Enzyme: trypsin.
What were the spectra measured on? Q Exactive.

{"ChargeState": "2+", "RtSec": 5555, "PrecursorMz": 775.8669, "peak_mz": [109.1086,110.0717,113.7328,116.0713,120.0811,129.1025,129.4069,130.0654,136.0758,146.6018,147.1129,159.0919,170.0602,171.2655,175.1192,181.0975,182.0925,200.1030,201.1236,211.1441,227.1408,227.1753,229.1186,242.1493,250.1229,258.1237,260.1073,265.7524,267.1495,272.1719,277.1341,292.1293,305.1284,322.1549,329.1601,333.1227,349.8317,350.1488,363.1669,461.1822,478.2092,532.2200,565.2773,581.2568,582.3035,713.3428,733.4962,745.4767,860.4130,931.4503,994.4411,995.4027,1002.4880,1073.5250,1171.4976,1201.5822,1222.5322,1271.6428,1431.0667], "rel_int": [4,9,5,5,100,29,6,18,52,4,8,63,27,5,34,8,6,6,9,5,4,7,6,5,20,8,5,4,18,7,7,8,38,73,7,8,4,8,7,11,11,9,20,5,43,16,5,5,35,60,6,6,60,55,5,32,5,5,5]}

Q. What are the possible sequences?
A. WYQAAAFMPFYR - firm

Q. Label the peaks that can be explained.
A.
175.1192 → y1
582.3035 → y4
713.3428 → y5
860.4130 → y6
931.4503 → y7
1002.4880 → y8
1073.5250 → y9
1201.5822 → y10
350.1488 → b2
478.2092 → b3
565.2773 → y4-17
461.1822 → b3-17
532.2200 → b4-17
322.1549 → a2
200.1030 → int QA
292.1293 → int YQ
363.1669 → int YQA
120.0811 → F immonium
136.0758 → Y immonium
159.0919 → W immonium

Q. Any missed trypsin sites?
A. It has none.

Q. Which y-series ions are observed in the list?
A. y1, y4, y5, y6, y7, y8, y9 and y10.

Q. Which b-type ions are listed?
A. b2 and b3.